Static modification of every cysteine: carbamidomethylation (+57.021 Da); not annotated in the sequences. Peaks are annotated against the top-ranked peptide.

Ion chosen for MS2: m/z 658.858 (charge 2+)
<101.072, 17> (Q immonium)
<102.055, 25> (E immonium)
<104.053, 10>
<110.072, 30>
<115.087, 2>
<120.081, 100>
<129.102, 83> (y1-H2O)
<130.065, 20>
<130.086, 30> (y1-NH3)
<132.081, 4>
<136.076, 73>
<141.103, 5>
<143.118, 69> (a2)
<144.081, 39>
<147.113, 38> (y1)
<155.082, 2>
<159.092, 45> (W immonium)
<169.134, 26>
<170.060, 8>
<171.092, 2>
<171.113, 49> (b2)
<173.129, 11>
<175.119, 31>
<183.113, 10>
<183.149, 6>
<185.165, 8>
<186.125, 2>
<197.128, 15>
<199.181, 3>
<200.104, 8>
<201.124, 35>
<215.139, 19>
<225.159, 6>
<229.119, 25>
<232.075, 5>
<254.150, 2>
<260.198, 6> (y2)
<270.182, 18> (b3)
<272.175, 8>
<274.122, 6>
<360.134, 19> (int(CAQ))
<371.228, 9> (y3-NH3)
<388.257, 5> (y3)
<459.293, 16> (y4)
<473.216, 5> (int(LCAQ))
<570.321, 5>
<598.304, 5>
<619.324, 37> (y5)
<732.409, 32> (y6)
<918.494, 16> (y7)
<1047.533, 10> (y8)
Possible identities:
1. GLVEWLCAQLK (very strong)
Mods: only the fixed ones; Chemical formula: C60H97N15O16S; Calculated monoisotopic mass: 1315.6958 Da; Bond coverage: 9 of 10; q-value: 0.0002; Observed mass: 1315.701 Da; Residues whose order the peaks leave open: G1-L2

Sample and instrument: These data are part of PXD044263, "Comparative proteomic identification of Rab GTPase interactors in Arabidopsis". Origin (species): Arabidopsis thaliana. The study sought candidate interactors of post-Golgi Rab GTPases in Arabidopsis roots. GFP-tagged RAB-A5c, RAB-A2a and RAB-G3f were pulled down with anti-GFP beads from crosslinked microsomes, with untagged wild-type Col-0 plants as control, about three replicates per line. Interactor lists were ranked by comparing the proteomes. Sample conditions: strain: Col-0; material: roots; treatment: naphthyl acetic acid; dose: 5 µM; time: 3 days after treatment (17 days growth); medium: 0.3x Murashige and Skoog, 1% sucrose, liquid; extract: anti-GFP co-immunoprecipitation of crosslinked microsomes. The peptides result from digestion with trypsin. Which instrument? Q Exactive.